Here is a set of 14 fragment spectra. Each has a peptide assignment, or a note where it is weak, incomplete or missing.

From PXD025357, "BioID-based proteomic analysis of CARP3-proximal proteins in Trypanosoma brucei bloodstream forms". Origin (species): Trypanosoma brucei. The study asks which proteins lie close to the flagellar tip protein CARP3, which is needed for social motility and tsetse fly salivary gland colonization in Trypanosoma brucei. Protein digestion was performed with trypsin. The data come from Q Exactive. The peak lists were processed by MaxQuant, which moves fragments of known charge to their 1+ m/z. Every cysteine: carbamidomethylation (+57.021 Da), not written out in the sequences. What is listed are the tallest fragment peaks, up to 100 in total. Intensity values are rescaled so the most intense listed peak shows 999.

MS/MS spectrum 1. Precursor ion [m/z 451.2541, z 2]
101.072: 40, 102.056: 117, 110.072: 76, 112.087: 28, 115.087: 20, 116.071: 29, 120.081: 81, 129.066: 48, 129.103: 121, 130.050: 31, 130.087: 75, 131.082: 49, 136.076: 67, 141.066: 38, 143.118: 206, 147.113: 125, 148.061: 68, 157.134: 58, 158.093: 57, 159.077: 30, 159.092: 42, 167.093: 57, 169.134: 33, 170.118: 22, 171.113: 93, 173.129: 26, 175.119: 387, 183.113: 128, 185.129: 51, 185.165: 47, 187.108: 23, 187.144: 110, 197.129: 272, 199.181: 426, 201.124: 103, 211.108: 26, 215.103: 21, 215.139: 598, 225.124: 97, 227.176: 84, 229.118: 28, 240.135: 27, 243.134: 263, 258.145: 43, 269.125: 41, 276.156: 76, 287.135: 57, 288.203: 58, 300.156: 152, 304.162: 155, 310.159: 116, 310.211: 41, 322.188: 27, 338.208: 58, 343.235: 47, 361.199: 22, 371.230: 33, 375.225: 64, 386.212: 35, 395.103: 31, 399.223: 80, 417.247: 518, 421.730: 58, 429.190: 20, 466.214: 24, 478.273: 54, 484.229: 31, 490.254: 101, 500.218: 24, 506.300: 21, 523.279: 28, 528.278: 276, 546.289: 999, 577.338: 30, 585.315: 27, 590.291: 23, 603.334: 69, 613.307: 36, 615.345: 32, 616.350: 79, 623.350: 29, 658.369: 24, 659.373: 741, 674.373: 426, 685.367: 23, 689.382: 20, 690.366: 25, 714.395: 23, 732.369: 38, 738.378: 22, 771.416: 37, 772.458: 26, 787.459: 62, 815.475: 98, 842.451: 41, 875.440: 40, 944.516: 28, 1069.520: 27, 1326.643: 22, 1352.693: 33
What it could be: {"ELIELER": "fairly high, 90%", "ELLEIER": "very low, 10%"}
These differ only by I and L, which have the same mass.
Mods: none
Monoisotopic mass: 900.4916 Da
Annotation, taking the likeliest candidate: a1 (102.056); imm R-NH3 (112.087); y1-NH3 (158.093); y1 (175.119); int LI-CO (199.181); a2 (215.139); b2-H2O (225.124); int LI (227.176); b2 (243.134); y2-NH3 (287.135); y2 (304.162); b3-H2O (338.208); y3 (417.247); y4-H2O (528.278); y4 (546.289); y5 (659.373); y6 (772.458)

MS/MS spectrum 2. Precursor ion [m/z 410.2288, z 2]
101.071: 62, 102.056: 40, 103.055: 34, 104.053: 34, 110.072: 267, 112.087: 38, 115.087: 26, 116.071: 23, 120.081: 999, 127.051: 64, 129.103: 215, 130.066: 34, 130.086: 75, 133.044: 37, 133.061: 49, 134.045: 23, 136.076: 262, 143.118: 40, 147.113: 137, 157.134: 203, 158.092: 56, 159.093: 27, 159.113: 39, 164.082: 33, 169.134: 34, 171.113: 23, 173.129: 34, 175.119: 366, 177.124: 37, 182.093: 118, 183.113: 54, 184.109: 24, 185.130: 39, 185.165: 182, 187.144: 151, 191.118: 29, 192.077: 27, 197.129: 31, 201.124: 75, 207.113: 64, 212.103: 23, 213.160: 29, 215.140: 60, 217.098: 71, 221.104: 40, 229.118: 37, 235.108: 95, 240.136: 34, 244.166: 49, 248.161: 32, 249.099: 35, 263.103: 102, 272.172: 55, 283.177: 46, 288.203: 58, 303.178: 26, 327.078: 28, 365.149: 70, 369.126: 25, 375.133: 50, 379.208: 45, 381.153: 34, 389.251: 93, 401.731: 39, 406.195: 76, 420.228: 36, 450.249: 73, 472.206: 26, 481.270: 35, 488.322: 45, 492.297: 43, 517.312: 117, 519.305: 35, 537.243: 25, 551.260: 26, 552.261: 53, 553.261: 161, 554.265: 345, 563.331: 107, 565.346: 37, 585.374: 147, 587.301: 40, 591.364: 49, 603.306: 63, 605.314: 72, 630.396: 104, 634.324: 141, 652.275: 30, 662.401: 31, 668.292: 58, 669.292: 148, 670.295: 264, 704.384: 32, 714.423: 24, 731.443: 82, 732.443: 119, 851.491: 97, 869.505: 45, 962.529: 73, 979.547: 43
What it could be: not identified

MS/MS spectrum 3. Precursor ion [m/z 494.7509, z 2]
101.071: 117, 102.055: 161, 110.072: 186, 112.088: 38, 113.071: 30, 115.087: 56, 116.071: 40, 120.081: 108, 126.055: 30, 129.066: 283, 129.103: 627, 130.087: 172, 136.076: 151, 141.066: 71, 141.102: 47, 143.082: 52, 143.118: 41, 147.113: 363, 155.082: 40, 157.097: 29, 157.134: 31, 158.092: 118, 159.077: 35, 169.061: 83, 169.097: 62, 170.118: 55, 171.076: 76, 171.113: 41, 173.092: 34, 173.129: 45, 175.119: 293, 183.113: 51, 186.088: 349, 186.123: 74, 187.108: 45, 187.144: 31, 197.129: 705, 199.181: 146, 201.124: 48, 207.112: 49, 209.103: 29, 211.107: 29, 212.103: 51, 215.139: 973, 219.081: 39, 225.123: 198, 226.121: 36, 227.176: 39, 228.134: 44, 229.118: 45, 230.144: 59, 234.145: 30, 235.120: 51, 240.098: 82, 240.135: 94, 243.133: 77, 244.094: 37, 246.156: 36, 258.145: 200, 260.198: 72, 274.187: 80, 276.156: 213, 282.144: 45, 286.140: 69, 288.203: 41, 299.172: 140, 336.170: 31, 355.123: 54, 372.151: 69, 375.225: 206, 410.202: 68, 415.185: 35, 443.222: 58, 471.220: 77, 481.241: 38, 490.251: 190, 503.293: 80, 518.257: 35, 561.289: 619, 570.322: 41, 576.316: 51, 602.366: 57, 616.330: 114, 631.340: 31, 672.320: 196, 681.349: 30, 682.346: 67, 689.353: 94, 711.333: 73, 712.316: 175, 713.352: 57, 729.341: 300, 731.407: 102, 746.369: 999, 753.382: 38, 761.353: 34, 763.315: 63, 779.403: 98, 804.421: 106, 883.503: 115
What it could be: {"EIGQADVEK": "high, 99%"}
Mods: none
Monoisotopic mass: 987.4873 Da
Annotation: imm Q (101.071); a1 (102.055); y1-H2O (129.103); y1-NH3 (130.087); int IG-CO (143.118); y1 (147.113); int GQ-CO (158.092); int IG (171.113); int GQ (186.088); int VE-CO (201.124); int VE-H2O (211.107); a2 (215.139); b2-H2O (225.123); int VE (229.118); b2 (243.133); y2-H2O (258.145); y2 (276.156); b3-H2O (282.144); int ADV (286.140); int IGQ (299.172); y6-H2O++ (336.170); int GQAD (372.151); y3 (375.225); b4-H2O (410.202); int ADVE (415.185); b5-H2O (481.241); y4 (490.251); y5 (561.289); y6-NH3 (672.320); y6 (689.353); b7 (713.352); y7-NH3 (729.341); y7 (746.369)

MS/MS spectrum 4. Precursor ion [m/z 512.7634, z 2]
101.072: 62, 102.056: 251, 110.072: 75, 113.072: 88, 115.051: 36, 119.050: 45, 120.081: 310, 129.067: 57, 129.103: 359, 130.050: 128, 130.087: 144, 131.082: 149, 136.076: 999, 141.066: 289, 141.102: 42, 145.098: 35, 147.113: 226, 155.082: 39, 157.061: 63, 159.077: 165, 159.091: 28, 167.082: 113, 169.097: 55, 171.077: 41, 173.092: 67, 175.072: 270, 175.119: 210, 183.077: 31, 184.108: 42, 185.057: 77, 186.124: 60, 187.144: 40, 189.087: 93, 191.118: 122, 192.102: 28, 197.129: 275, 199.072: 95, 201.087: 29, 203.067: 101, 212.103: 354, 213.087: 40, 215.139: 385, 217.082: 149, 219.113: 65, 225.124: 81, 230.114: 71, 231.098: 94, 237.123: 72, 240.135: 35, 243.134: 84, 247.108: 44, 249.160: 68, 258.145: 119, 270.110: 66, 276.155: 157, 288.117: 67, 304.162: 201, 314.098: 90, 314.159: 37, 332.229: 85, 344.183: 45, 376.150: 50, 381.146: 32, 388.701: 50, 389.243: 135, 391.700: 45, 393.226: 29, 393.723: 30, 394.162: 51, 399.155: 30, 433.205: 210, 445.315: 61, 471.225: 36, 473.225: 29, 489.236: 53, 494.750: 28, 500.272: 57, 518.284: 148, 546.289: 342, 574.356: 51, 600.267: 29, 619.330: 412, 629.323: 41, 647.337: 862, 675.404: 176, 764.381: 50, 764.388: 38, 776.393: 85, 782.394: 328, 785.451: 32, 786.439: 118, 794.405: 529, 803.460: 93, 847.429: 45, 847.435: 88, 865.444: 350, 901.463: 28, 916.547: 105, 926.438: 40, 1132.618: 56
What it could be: {"ELYTEIEK": "high, 98%"}
Mods: none
Monoisotopic mass: 1023.5124 Da
Annotation: a1 (102.056); y1-H2O (129.103); y1-NH3 (130.087); imm Y (136.076); y1 (147.113); a2 (215.139); b2-H2O (225.124); b2 (243.134); y2-H2O (258.145); y2 (276.155); int TEI (344.183); int YTE-H2O (376.150); y3 (389.243); y6++ (391.700); int YTE (394.162); int TEIE (473.225); b4-H2O (489.236); y4-H2O (500.272); y4 (518.284); y5 (619.330); y6-H2O (764.381); y6 (782.394)

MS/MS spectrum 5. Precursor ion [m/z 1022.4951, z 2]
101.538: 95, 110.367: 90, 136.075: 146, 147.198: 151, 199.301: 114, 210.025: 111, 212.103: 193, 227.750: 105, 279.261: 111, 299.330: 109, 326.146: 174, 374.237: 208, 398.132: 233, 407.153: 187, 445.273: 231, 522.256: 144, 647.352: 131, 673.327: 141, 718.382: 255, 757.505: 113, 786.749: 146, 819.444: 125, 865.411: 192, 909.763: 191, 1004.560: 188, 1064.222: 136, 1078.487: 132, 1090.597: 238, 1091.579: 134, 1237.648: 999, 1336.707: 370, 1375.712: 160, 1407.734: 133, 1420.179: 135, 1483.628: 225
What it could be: {"GGADDGYAVFSALTAMAAVQK via the M+1 peak": "fairly high, 90%"}
Mods: none
Monoisotopic mass: 2041.9779 Da
Annotation: imm Y (136.075); y3 (374.237); b5-H2O (398.132); int DGYA (407.153); y4 (445.273); y6 (647.352); y7 (718.382); y8 (819.444); y11 (1090.597); y12 (1237.648); y13 (1336.707); y14 (1407.734)

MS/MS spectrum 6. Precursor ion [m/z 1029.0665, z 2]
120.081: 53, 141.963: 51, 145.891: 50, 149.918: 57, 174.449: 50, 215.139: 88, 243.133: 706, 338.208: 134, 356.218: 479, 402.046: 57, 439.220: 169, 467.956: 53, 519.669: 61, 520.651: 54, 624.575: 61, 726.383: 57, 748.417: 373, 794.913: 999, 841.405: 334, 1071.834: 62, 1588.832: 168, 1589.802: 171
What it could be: {"LEILWITGCTRPVLTER": "low, 60%"}
Annotation: a2 (215.139); b2 (243.133); b3-H2O (338.208); b3 (356.218); y13++ (794.913); y13 (1588.832)

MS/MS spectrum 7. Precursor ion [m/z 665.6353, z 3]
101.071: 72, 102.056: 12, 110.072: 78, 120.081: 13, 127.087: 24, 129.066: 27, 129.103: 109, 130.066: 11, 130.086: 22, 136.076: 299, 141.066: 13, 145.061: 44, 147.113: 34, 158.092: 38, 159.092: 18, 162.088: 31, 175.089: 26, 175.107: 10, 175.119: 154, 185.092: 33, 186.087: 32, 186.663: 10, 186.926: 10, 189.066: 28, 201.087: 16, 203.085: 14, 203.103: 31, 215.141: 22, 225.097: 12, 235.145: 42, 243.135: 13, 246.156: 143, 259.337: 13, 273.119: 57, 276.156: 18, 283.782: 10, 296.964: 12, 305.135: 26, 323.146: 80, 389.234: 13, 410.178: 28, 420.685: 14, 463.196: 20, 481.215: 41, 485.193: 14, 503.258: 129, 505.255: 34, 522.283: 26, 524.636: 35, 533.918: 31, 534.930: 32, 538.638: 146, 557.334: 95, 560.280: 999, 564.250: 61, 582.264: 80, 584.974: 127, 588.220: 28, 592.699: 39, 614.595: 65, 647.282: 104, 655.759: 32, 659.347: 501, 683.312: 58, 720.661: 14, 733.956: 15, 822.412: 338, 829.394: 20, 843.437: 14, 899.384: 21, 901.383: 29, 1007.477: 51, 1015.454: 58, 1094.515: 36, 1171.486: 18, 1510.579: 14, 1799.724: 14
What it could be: not identified

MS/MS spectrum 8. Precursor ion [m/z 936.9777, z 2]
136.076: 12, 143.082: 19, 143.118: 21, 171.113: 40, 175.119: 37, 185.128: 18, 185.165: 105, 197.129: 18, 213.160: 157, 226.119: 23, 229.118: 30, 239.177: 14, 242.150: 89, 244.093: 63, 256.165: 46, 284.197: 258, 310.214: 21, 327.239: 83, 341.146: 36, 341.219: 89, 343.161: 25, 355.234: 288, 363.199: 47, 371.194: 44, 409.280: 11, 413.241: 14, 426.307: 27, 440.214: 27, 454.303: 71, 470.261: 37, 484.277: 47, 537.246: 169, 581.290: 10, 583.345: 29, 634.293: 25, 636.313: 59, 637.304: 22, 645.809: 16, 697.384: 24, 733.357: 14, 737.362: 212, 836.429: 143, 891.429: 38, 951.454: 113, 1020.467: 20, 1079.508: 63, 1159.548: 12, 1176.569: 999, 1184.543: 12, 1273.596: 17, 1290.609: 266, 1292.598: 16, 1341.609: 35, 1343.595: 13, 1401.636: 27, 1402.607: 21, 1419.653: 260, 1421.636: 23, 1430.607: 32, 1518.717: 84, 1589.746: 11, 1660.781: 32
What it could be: unknown

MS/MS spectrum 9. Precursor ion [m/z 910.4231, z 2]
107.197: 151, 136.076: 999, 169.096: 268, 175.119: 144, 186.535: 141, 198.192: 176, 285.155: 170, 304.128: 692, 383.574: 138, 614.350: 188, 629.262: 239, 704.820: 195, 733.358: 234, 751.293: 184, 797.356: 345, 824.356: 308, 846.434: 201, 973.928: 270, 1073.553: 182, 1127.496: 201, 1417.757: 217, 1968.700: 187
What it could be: not identified

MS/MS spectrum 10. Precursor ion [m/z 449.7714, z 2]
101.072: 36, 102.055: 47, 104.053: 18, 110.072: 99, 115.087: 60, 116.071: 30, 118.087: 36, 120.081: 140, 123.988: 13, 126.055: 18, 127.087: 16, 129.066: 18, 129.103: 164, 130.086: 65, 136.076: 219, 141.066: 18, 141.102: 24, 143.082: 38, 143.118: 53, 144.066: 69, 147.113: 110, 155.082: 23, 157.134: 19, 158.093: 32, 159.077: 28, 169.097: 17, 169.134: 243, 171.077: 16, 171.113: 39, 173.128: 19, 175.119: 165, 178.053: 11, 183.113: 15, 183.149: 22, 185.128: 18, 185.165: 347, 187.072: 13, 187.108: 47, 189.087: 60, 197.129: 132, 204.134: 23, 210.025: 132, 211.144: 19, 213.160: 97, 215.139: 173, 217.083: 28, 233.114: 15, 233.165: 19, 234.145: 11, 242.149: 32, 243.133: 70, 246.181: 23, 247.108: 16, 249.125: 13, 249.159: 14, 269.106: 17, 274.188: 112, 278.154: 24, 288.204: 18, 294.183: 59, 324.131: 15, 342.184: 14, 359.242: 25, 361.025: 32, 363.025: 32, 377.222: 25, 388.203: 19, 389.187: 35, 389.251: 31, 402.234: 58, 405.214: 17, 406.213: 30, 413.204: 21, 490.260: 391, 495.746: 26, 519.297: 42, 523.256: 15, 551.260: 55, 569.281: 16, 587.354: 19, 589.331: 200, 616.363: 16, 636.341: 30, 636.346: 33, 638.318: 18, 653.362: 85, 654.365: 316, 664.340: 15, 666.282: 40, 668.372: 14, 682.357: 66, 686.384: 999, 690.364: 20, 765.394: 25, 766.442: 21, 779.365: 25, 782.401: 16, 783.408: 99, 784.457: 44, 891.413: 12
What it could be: {"VLPVSEVR": "medium, 70%"}
Annotation: imm E (102.055); y1-NH3 (158.093); y1 (175.119); a2 (185.165); b2 (213.160); y2 (274.188); int PVSE (413.204); y4 (490.260); y5 (589.331); y6-H2O (668.372); y6 (686.384)

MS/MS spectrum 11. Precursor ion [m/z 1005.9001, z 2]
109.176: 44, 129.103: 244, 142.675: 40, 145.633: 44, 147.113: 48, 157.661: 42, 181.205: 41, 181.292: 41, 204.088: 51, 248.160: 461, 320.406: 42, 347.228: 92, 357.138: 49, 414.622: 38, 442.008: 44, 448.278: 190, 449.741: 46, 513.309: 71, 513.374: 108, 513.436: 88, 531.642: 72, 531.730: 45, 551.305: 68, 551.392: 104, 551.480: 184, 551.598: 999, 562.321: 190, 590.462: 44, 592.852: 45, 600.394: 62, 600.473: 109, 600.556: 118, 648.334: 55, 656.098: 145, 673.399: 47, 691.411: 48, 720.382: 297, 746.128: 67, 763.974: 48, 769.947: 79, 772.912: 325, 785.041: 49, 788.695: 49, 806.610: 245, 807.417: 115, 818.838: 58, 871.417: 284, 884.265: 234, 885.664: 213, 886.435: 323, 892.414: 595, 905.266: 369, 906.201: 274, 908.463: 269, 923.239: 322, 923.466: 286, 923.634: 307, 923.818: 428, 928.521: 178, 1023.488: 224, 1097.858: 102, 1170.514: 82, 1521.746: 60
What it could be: no confident match

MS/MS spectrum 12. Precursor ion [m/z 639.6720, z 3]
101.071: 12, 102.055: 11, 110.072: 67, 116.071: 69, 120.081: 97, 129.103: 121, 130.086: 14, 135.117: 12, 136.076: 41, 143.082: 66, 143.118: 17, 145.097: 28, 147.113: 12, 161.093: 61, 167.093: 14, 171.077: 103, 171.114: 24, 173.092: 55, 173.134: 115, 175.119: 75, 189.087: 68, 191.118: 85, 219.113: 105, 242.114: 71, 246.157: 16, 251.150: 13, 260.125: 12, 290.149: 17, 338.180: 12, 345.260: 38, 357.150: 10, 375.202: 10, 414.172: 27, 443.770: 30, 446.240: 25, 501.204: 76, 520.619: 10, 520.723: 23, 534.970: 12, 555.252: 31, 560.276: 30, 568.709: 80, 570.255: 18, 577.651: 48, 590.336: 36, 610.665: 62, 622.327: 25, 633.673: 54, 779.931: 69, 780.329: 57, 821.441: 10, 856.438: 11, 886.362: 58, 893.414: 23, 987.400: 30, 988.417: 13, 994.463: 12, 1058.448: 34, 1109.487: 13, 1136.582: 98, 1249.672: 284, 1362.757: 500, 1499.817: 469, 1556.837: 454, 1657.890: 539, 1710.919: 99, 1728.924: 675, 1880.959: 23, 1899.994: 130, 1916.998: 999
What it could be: unknown

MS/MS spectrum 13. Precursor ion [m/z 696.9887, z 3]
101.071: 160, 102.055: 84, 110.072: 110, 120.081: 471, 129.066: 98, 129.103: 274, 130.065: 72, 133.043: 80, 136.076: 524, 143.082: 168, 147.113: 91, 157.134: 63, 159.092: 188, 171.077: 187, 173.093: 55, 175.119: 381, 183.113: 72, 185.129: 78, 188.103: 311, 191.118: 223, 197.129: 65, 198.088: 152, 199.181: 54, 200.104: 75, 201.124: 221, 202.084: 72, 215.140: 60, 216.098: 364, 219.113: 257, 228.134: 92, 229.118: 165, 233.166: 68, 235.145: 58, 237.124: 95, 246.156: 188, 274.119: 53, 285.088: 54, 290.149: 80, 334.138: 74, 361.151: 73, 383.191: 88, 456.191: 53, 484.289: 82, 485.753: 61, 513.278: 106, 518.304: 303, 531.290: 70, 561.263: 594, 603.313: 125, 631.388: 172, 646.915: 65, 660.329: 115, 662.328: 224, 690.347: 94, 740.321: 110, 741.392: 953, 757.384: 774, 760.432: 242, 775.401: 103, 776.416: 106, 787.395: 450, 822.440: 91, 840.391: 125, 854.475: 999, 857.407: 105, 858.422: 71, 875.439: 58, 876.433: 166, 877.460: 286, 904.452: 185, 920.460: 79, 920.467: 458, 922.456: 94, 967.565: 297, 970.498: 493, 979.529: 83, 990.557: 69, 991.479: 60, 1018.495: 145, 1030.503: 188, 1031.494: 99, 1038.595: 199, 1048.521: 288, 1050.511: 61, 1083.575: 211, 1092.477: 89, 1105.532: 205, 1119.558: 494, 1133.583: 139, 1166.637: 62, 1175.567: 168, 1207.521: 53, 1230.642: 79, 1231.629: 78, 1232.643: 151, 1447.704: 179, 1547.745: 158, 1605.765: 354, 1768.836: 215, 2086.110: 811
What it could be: not identified

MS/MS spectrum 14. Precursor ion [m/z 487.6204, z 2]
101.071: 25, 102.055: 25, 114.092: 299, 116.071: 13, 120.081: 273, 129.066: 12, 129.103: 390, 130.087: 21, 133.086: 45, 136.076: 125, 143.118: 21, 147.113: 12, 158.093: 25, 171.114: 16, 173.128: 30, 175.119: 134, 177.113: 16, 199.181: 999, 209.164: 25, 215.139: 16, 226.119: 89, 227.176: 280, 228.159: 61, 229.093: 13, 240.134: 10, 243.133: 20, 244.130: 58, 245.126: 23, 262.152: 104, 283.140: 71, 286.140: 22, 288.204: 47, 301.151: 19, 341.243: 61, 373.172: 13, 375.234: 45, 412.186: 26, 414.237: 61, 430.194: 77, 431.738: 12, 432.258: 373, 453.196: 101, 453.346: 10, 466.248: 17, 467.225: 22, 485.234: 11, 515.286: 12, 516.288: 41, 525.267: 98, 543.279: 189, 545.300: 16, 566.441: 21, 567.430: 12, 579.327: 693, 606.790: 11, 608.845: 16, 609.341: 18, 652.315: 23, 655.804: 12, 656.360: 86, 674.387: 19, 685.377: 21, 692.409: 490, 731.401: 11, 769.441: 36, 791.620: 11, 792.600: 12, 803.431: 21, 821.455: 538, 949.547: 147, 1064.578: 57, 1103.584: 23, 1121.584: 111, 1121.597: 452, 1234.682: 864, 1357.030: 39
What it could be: unassigned